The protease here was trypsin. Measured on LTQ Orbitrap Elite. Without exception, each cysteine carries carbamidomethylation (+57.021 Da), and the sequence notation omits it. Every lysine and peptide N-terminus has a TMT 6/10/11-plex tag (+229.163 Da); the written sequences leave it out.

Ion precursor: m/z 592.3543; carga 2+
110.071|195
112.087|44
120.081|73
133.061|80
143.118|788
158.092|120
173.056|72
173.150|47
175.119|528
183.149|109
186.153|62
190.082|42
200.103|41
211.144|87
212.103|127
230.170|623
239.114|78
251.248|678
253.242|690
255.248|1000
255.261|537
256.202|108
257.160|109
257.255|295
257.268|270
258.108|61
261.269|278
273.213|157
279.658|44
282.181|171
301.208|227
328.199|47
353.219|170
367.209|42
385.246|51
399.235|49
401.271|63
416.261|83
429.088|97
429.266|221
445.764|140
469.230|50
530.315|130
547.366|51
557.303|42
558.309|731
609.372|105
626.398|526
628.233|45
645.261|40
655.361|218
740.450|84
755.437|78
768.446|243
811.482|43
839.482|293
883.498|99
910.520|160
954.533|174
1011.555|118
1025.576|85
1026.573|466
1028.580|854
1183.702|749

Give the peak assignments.
m/z 175.119: y1 +R
m/z 416.261: y4 +AAV
m/z 626.398: y6 +PL
m/z 755.437: y7 +E
m/z 883.498: y8 +Q
m/z 301.208: b1 +A
m/z 429.266: b2 +Q
m/z 558.309: b3 +E
m/z 655.361: b4 +P
m/z 768.446: b5 +L
m/z 839.482: b6 +A
m/z 910.520: b7 +A
m/z 158.092: y1-NH3
m/z 257.160: y2-NH3
m/z 328.199: y3-NH3
m/z 399.235: y4-NH3
m/z 609.372: y6-NH3
m/z 273.213: a1
m/z 401.271: a2
m/z 530.315: a3
m/z 740.450: a5
m/z 811.482: a6
m/z 1183.702: precursor
m/z 282.181: internal PLA
m/z 353.219: internal PLAA
m/z 112.087: imm(R-NH3)
m/z 230.170: whole tag

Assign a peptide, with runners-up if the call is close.
#1 AQEPLAAVR: 99%